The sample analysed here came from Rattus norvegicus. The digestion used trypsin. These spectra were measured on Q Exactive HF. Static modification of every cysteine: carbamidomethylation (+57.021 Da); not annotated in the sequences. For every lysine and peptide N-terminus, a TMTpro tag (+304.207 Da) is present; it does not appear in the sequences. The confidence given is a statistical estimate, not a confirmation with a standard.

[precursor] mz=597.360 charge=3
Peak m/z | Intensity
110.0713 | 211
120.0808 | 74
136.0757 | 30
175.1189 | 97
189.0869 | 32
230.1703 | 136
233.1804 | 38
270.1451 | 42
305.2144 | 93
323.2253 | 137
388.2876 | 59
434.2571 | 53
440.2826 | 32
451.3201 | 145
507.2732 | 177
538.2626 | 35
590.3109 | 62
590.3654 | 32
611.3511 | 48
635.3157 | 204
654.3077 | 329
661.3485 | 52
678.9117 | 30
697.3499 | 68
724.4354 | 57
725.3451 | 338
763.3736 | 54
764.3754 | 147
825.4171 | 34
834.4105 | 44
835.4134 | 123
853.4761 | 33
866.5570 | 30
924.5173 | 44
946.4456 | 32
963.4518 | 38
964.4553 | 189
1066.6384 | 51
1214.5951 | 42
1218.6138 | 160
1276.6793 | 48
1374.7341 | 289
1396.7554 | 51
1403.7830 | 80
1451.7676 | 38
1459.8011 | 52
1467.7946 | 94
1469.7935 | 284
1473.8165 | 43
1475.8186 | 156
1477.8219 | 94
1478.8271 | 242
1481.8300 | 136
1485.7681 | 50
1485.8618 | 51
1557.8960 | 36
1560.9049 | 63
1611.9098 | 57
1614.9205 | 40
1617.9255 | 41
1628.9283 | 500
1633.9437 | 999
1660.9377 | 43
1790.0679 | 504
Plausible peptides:
- EKAELCK - 90%
Modifications: only the fixed ones | Monoisotopic mass: 1789.0589 Da | Bond coverage: 6 of 6 | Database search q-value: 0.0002 | Observed mass: 1789.058 Da | Residues whose order the peaks leave open: none
Ions assigned:
y1: 451.3201
y2: 611.3511
y3: 724.4354
y4: 853.4761
y5: 924.5173
y6++: 678.9117
b1: 434.2571
b2: 866.5570
b4: 1066.6384
b5++: 590.3654
precursor: 1790.0679
whole tag: 305.2144
Looks chimeric with: SDM(+15.99)AVEAGAPYAER/3 at m/z 596.29, with y1 175.1189, b2 507.2732, y4 538.2626, y5 635.3157, b3 654.3077, b4 725.3451, y7 763.3736, y8 834.4105, y9 963.4518